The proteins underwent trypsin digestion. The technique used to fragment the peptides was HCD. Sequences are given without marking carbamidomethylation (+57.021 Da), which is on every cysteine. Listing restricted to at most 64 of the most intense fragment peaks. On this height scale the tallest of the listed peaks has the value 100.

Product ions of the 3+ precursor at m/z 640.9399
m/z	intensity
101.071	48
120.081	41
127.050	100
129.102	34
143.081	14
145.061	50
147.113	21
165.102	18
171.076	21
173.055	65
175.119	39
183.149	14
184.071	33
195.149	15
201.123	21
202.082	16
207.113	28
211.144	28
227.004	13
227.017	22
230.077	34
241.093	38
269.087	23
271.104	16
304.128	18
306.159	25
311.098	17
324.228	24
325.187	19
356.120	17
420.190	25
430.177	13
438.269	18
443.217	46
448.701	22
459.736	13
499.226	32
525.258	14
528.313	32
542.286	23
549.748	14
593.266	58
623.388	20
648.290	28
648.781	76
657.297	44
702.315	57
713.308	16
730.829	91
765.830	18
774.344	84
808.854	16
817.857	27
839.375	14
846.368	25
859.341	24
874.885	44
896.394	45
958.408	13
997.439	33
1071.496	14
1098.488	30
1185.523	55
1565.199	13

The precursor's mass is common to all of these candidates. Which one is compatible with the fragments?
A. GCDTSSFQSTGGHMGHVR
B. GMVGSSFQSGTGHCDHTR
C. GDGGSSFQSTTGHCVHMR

Choice C, GDGGSSFQSTTGHCVHMR. Count the b and y ions that match: 1 for A, 2 for B and 23 for C.

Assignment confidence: almost certain, 99%
Peaks accounted for:
730.83  y12(2+)
774.34  y13(2+)
648.78  y11-NH3(2+)
173.06  b2
593.27  y10(2+)
702.32  y5
1185.52  y10
145.06  a2
101.07  immonium Q
443.22  y3
896.39  y7
874.89  y16(2+)
657.30  y11(2+)
120.08  immonium F
175.12  y1
230.08  b3
997.44  y8
499.23  y8(2+)
1098.49  y9
648.29  y11-H2O(2+)
817.86  y14(2+)
306.16  y2
846.37  y15(2+)
420.19  y6(2+)
269.09  b4-H2O
542.29  y4
448.70  y7(2+)
765.83  y13-NH3(2+)
356.12  b5-H2O
202.08  a3
808.85  y14-H2O(2+)
839.38  y6
549.75  y9(2+)
525.26  y4-NH3